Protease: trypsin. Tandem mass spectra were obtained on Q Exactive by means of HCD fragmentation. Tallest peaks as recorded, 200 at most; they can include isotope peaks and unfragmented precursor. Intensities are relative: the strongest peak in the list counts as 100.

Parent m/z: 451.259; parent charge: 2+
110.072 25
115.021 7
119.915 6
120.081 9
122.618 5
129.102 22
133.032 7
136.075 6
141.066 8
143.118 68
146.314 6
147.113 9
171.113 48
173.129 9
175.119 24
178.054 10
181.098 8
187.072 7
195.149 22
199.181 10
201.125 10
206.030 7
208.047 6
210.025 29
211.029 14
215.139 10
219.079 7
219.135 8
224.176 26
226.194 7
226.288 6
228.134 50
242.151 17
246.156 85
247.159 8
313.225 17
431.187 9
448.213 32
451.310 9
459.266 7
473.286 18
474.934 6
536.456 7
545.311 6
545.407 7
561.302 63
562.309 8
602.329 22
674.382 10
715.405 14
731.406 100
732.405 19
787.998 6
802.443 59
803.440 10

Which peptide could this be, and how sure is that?
VAGLISDAR
Conf.: 99%

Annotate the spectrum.
143.118 a2, 171.113 b2, 173.129 IS-CO internal, 175.119 y1, 187.072 DA internal, 201.125 IS internal, 228.134 b3, 242.151 AGL internal, 246.156 y2, 247.159 y2 isotope, 431.187 y4-NH3, 448.213 y4, 561.302 y5, 562.309 y5 isotope, 674.382 y6, 731.406 y7, 732.405 y7 isotope, 802.443 y8, 803.440 y8 isotope